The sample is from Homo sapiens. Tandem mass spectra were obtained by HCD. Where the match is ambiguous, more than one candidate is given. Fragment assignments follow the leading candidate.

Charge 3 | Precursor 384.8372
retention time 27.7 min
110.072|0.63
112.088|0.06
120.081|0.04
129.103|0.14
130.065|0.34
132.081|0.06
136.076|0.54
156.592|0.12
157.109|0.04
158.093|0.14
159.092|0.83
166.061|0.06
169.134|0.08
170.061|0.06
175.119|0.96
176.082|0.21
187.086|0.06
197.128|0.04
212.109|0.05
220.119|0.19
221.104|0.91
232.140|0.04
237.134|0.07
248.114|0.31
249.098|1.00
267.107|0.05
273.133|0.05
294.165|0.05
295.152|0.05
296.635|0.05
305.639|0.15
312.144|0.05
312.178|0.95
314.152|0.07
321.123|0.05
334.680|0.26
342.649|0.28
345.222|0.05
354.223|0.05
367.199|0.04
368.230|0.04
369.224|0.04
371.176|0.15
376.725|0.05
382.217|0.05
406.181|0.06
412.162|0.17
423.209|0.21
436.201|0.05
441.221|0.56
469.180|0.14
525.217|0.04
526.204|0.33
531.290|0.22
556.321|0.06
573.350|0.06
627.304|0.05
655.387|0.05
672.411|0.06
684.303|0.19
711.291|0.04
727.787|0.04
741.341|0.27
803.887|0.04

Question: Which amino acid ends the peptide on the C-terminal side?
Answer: Arginine, symbol R.

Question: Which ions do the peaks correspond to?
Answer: 175.119 = y1+; 312.178 = y2+; 156.592 = y2++; 441.221 = y3+; 627.304 = y4+; 314.152 = y4++; 741.341 = y6+; 371.176 = y6++; 249.098 = b2+; 412.162 = b3+; 469.180 = b4+; 526.204 = b5+; 157.109 = y1-H2O+; 158.093 = y1-NH3+; 294.165 = y2-H2O+; 295.152 = y2-NH3+; 423.209 = y3-H2O+; 212.109 = y3-H2O++; 305.639 = y4-NH3++; 221.104 = a2+; 267.107 = int. EH; 110.072 = H immonium; 112.088 = R-NH3 immonium; 136.076 = Y immonium; 159.092 = W immonium

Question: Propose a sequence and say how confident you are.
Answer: (pyro)-QHYGGWEHR (prob. 99%)

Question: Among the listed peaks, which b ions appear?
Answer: b2, b3, b4 and b5.

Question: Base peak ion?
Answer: The peak at m/z 249.098 is b2+: the first 2 residues (QH), charge 1+.